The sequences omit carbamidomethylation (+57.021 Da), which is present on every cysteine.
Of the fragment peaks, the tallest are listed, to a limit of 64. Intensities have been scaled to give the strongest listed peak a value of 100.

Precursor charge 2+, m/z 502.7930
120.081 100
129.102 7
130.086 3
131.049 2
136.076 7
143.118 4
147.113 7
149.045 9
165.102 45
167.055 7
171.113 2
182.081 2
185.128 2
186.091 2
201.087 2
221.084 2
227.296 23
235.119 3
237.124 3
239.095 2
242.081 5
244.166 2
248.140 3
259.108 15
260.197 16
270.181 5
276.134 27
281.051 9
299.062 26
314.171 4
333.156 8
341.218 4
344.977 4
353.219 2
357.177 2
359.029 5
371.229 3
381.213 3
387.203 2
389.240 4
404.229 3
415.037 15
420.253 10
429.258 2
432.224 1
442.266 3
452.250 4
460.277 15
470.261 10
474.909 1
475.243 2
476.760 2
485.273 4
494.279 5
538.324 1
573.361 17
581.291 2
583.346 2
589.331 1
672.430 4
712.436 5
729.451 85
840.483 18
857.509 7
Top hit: FQGVIAELK
Certainty: very high, 99%
Could also be: nothing close
Molecular formula: C47H77N11O13
Monoisotopic mass: 1003.5702 Da
From protein: Collagen alpha-1(XVIII) chain (COL18A1, P39060)
Fragment matches:
147.11: y(1)
260.20: y(2)
389.24: y(3)
460.28: y(4)
573.36: y(5)
672.43: y(6)
729.45: y(7)
857.51: y(8)
429.26: y(8) 2+
276.13: b(2)
333.16: b(3)
432.22: b(4)
129.10: y(1)-H2O
130.09: y(1)-NH3
371.23: y(3)-H2O
442.27: y(4)-H2O
840.48: y(8)-NH3
420.25: y(8)-H2O 2+
259.11: b(2)-NH3
248.14: a(2)
404.23: a(4)
494.28: precursor-NH3 2+
185.13: int(IA)
201.09: int(AE)
270.18: int(GVI)
314.17: int(IAE)
341.22: int(GVIA)
120.08: F immonium

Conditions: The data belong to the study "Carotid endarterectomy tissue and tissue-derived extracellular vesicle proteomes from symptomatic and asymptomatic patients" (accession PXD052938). The analysed material came from Homo sapiens. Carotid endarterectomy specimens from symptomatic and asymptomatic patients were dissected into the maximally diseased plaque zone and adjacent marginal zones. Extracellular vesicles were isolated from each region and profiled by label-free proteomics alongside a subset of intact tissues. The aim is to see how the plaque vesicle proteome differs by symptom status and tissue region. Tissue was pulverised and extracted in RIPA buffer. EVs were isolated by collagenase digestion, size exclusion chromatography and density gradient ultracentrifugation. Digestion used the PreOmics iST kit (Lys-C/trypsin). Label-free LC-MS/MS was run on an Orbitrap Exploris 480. Proteolysis was carried out with trypsin. Note that the data were acquired on Orbitrap Exploris 480 with HCD fragmentation.